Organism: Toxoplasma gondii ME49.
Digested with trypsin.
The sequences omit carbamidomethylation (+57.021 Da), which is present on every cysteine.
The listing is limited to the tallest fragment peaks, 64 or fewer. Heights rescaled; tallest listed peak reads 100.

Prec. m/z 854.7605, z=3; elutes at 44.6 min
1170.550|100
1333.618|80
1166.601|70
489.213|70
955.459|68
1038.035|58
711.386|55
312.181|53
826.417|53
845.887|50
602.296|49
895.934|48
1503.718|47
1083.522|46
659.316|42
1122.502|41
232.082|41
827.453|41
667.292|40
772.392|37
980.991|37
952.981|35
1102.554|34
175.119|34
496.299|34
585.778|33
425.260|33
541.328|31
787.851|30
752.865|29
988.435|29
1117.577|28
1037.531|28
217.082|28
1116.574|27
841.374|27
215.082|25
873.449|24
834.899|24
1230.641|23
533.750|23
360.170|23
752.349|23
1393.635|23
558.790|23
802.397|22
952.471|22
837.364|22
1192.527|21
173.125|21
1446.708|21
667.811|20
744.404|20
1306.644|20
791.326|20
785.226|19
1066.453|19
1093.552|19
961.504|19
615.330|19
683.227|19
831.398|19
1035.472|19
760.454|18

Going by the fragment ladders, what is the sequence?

From precursor m/z 854.7605 and charge 3+, the neutral mass comes to 2561.260 Da.

y ladder from the C-terminus, baseline water + proton = 19.018:
y1 175.119: +156.101 = R
y2 312.181: +137.062 = H
y3 425.260: +113.079 = L/I
y4 496.299: +71.039 = A
y6 711.386: +215.087 = a mass that would fit N + T, or Q + S
y7 826.417: +115.031 = D
y8 955.459: +129.042 = E
y9 1083.522: +128.063 = Q
y10 1170.550: +87.028 = S
y11 1333.618: +163.068 = Y
y12 1446.708: +113.090 = L/I
y13 1503.718: +57.010 = G
Gap from the last y ion to MH+: 1058.55 = a gap (residues unknown)

Take a proton (1.007) as the start and read the b series from the N-terminus:
b? 360.170: +359.163 = a gap (residues unknown)
b? 489.213: +129.043 = E
b? 602.296: +113.083 = L/I
b? 659.316: +57.020 = G
b? 772.392: +113.076 = L/I
b? 873.449: +101.057 = T
b? 1116.574: +243.125 = a mass that would fit D + K, or R + S

Across the two ladders, b 873.449 to the complement of y 1503.718: 186.11 = a mass that would fit S + V

The steps fix <359.163>ELGLT<186.11>GLYSQED<215.087>ALHR, where a mass stands for residues that they leave open. Read L as L or I.

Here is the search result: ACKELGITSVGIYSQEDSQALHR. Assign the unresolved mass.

The gap of 359.163 is AC(cam)K, calculated 359.163.
The gap of 186.11 is SV, calculated 186.100.
The gap of 215.087 is SQ, calculated 215.091.
Calculated mass 2561.254 Da; observed 2561.260 Da.

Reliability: firm
Annotated peaks:
1170.550: y10
1333.618: y11
489.213: b4
955.459: y8
1038.035: y19(2+) isotope
711.386: y6
312.181: y2
826.417: y7
602.296: b5
895.934: y16(2+)
1503.718: y13
1083.522: y9
659.316: b6
772.392: b7
980.991: y18(2+)
952.981: y17(2+) isotope
175.119: y1
496.299: y4
585.778: y10(2+)
425.260: y3
1117.577: b11 isotope
1037.531: y19(2+)
1116.574: b11
873.449: b8
533.750: y9-NH3(2+)
360.170: b3
558.790: b11(2+)
952.471: y17(2+)
1446.708: y12
744.404: a7
1093.552: y20-NH3(2+)
615.330: b12(2+)